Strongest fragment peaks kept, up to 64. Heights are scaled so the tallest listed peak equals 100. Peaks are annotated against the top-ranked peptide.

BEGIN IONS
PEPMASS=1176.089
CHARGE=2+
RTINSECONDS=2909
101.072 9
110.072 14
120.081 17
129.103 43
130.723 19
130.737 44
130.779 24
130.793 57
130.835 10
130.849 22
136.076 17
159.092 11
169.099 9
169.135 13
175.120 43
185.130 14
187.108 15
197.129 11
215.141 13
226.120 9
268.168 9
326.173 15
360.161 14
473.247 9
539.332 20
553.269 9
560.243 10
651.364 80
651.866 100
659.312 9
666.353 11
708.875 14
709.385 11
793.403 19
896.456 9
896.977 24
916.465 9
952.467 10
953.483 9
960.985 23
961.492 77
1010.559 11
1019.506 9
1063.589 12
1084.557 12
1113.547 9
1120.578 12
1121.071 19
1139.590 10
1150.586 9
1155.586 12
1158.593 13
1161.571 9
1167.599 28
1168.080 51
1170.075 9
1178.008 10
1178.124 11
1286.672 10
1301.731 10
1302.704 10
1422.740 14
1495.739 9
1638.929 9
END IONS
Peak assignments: y1 +R at 175.12; y5 at 539.33; y11 at 1301.73; y11 2+ at 651.36; y12 2+ +D at 708.88; y15 2+ +VFE at 896.46; y16 2+ +E at 960.99; b2 +AI at 185.13; b5 +MDE at 560.24; b6 +V at 659.31; y16-NH3 2+ at 952.47; int APV at 268.17; int IMD at 360.16; imm. Q at 101.07; imm. F at 120.08; y11 2+ isotope at 651.87
Putative IDs: {"AIMDEVFEDFQSMRLPAPVR": 0.90}
Formula: C104H163N27O31S2 | Explained intensity: 32% | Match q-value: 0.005 | Neutral mass: 2350.163 Da

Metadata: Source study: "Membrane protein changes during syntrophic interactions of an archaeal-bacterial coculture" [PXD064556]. The study's record names Nitratidesulfovibrio vulgaris str. Hildenborough and Methanococcus maripaludis S2. Stationary-phase cells pelleted, washed, sonicated in Tris; 100 µg protein reduced, alkylated and trypsin-digested by protein aggregation capture; peptides analysed by EASY nanoLC1000 with Orbitrap Exploris 480 MS/MS, label-free. Enzymatic digestion was performed using trypsin. Instrument = Orbitrap Exploris 480; fragmentation = HCD.